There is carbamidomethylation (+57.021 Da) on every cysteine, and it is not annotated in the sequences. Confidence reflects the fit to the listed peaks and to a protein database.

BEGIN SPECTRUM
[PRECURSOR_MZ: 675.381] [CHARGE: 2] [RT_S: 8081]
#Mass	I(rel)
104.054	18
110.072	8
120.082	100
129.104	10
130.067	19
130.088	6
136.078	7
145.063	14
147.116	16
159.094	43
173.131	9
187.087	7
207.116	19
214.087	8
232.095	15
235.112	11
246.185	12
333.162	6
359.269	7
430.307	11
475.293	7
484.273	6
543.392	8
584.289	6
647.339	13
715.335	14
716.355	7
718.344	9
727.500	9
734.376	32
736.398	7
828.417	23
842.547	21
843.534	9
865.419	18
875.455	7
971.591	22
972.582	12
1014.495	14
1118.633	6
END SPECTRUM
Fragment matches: [(147.12, "y1 +K"), (246.19, "y2 +V"), (359.27, "y3 +I"), (430.31, "y4 +A"), (543.39, "y5 +L"), (842.55, "y8 +DAL"), (971.59, "y9 +E"), (145.06, "b2 +SG"), (232.10, "b3 +S"), (129.10, "y1-H2O"), (130.09, "y1-NH3"), (214.09, "b3-H2O"), (120.08, "imm F")]
Proposed sequence: SGSFEDALLAIVK
Confidence: 0.99
PTMs: none
Elemental formula: C61H100N14O20
Calculated mass: 1348.7238 Da
Matched intensity: 42%
Bond coverage: 9 of 12
Precursor neutral mass: 1348.747 Da
Residues the ladder does not order: S1-G2, D6-L8

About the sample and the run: The sample derives from Homo sapiens. Protease: trypsin. For these measurements the instrument was Q Exactive and fragmentation was done by HCD.